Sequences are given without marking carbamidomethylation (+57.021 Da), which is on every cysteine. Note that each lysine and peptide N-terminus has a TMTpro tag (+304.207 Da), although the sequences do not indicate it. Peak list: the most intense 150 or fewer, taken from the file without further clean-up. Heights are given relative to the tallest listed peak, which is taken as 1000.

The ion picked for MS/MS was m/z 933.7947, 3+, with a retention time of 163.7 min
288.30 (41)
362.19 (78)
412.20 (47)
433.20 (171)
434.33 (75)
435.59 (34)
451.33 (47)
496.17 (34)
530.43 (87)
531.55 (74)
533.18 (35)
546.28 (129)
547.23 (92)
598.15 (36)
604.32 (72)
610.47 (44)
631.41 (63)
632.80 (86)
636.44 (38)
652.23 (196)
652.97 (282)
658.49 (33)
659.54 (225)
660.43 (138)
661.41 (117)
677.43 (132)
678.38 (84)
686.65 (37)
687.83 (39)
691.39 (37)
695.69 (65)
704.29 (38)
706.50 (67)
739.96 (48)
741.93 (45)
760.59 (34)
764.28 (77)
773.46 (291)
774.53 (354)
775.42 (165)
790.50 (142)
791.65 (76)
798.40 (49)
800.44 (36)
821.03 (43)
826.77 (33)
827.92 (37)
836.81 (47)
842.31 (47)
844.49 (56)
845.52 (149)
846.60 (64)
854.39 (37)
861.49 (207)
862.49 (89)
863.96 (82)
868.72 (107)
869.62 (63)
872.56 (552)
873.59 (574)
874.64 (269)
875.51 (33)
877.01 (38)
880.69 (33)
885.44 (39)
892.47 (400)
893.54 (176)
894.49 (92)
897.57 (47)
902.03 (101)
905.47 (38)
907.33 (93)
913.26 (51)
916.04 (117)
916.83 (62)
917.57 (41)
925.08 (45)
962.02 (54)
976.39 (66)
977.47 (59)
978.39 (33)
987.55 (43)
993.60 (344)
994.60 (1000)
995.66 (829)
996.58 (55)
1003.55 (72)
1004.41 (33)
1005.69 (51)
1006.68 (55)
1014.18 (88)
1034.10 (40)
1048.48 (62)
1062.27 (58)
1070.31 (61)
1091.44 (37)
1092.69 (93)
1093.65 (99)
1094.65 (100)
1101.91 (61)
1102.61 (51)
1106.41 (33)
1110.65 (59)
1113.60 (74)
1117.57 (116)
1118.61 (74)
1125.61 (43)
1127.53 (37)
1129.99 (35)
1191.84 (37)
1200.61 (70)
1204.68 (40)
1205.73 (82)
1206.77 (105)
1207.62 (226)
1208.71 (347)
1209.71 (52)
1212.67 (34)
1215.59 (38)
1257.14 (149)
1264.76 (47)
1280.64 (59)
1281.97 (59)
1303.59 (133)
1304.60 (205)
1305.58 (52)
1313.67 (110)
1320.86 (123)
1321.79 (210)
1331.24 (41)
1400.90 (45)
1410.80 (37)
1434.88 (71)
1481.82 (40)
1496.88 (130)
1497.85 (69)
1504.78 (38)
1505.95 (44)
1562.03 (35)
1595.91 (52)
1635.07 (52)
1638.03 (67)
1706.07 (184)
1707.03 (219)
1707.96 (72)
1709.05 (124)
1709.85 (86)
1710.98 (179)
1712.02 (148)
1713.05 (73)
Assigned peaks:
mz,ion
288.30,y2 +LR
530.43,y4 +EL
677.43,y5 +M(ox)
790.50,y6 +L
861.49,y7 +A
1003.55,y9 +AA
1117.57,y10 +N
1280.64,y11 +Y
1496.88,y13 +SE
1595.91,y14 +V
798.40,y14^2
433.20,b1 +Q
604.32,b3 +GN
764.28,b4 +C
892.47,b5 +Q
1204.68,b8 +PTN
1303.59,b9 +V
773.46,y6-NH3
791.65,y6+i
862.49,y7+i
893.54,b5+i
1004.41,y9+i
1118.61,y10+i
1497.85,y13+i
Candidate: QGNCQPTNVSEYNAAALM(ox)ELLR [99%]
Mods: oxidation on M18
Chemical formula: C111[13C]7H192N32[15N]2O40S2
Theoretical neutral mass: 2798.3652 Da
Precursor error: -1.0 ppm
Source protein: Angiomotin (AMOT, Q4VCS5)
Location: 644-665

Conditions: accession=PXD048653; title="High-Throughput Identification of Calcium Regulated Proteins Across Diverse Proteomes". This sample is of Homo sapiens origin. HEK293T lysate mixed with EGTA, CaCl2, MgCl2 or both, heated 42-62 °C, soluble fraction collected; reduced, alkylated, SP3 cleanup, LysC/trypsin digestion, TMTpro labelling, fractionation; Orbitrap Eclipse LC-MS/MS. Sample conditions: strain: HEK293T; material: cell lysate, soluble fraction after heating; treatment: thermal gradient 42-62 °C (PISA); fraction: 3. Proteolysis: trypsin. Setup: Orbitrap Eclipse, CID. Low-resolution MS/MS; allow 0.5 m/z on fragment masses.